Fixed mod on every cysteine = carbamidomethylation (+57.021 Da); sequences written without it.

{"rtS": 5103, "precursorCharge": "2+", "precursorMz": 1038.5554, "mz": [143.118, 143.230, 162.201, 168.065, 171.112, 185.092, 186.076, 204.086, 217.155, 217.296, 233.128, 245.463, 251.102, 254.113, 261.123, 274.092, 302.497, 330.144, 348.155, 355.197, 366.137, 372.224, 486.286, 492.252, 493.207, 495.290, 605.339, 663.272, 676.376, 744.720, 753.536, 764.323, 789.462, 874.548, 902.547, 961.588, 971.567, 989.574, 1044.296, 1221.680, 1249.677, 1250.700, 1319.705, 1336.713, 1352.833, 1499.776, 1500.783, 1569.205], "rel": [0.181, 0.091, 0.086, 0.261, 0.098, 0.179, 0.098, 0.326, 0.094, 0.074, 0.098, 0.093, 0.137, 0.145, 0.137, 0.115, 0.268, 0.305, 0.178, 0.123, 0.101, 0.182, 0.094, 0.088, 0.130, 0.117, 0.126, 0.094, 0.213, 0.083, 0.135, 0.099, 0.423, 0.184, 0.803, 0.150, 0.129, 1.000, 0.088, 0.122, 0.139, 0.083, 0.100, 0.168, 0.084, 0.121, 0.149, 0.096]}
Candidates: {"RYTIAALLSPYSYSTTAVV": "firm, 99%"}
Mods: none | Mass error: +1.1 ppm | Share of listed intensity explained: 62% | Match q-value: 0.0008 | Protein match: Transthyretin (TTR, P02766) | Protein's organism: Homo sapiens
Ions assigned:
143.118 internal AV-CO
171.112 internal AV
185.092 internal SP
217.155 y2
233.128 internal PY-CO
251.102 internal YS
261.123 internal PY
330.144 internal SPY-H2O
348.155 internal SPY
486.286 b9-H2O++
495.290 b9++
605.339 b5
676.376 b6
789.462 b7
874.548 a8
902.547 b8
971.567 b9-H2O
989.574 b9
1249.677 b11
1319.705 b12-NH3
1336.713 b12
1499.776 b13
1500.783 b13 isotope

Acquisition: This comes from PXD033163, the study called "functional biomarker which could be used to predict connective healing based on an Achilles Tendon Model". Organism: Homo sapiens. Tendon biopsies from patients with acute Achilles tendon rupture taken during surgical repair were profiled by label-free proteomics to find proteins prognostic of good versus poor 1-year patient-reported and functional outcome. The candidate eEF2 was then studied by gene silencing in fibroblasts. Digested with trypsin. Fragmented by HCD.